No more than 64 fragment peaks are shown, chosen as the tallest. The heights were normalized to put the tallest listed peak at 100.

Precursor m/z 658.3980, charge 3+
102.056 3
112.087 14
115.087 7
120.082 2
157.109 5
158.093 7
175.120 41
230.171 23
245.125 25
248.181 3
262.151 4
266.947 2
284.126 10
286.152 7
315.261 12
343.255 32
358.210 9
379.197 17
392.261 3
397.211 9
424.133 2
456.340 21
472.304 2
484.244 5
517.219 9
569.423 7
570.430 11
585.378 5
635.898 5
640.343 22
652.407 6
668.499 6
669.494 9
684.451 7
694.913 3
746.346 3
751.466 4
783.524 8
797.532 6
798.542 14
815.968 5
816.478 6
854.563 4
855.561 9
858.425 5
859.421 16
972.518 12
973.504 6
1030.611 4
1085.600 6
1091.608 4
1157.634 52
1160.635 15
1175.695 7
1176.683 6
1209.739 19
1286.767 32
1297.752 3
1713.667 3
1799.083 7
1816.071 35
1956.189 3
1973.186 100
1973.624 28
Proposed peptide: (tmt)-IEIVVVGTGNK(tmt)TER (confidence 99%)
Mods: a TMT 6/10/11-plex tag on the N-terminus and a TMT 6/10/11-plex tag on K11
Explained intensity: 38%
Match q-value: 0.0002
Species: Mus musculus
Observed mass: 1972.172 Da
Fragment annotation: 102.056 imm E; 112.087 imm R-NH3; 157.109 y1-H2O; 158.093 y1-NH3; 175.120 y1; 230.171 whole tag; 286.152 y2-H2O; 315.261 a1; 343.255 b1; 472.304 b2; 585.378 b3; 652.407 precursor-H2O+++; 684.451 b4; 694.913 y11++; 751.466 y12++; 783.524 b5; 815.968 y13++; 1091.608 y8; 1799.083 b13; 1973.186 precursor

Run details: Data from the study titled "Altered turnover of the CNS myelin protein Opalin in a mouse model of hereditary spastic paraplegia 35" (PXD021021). Sample species: Mus musculus. Sample details: material: brain myelin; mixed conditions: wild type and FA2H knockout at 6, 13 and 17 months. Proteins were subjected to digestion with trypsin. Which instrument? LTQ Orbitrap Velos. Multiply charged fragments may be listed at their singly charged m/z, since the data were charge-deconvoluted.